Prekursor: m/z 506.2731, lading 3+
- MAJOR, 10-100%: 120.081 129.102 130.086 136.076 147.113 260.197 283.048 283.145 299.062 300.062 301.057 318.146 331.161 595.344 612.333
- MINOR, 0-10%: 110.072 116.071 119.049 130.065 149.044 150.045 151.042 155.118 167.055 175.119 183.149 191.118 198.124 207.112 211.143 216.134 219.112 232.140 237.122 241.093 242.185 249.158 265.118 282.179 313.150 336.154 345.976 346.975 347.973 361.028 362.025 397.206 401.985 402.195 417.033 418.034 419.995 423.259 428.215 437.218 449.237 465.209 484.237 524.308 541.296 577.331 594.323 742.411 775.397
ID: KSDPLAYFATYLK [99%]
Modifications: none | Formula: C73H109N15O20 | Calculated monoisotopic mass: 1515.7973 Da | Share of listed intensity explained: 68% | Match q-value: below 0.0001 | Organism: Priestia megaterium | Precursor neutral mass: 1515.797 Da | Order taken from the database: K1-S2
Peak identities: 147.11 [y1], 260.20 [y2], 423.26 [y3], 524.31 [y4], 595.34 [y5], 742.41 [y6], 216.13 [b2], 331.16 [b3], 428.22 [b4], 541.30 [b5], 612.33 [b6], 775.40 [b7], 129.10 [y1-H2O], 130.09 [y1-NH3], 242.19 [y2-H2O], 577.33 [y5-H2O], 198.12 [b2-H2O], 313.15 [b3-H2O], 594.32 [b6-H2O], 183.15 [internal PL-CO], 191.12 [internal FA-CO], 211.14 [internal PL], 219.11 [internal FA], 237.12 [internal TY-CO], 265.12 [internal TY], 282.18 [internal PLA], 318.15 [internal ATY-H2O], 336.15 [internal ATY], 397.21 [internal DPLA], 449.24 [internal ATYL], 120.08 [imm. F], 136.08 [imm. Y]

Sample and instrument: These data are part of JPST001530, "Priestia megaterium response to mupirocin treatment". Taxon: Priestia megaterium NBRC 15308 = ATCC 14581. The sample: strain: NBRC 15308 (ATCC 14581). Protease: trypsin. The mass spectrometer was Q Exactive.